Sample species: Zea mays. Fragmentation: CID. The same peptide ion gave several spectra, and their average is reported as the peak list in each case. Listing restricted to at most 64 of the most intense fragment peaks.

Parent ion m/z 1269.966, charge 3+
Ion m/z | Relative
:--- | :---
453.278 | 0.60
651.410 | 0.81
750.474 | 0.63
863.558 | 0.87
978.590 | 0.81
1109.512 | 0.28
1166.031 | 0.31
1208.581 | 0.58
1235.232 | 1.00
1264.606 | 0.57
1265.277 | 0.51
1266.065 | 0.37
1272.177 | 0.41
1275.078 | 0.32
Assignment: GKPVAVVVLDGWGEANPDQYNC(cam)IHVAQTPVMDSLK, tentative, 60%; alternatively anything else, tentative, 40%
Ion assignments: {"453.278": "b5", "651.410": "b7", "750.474": "b8", "863.558": "b9", "978.590": "b10"}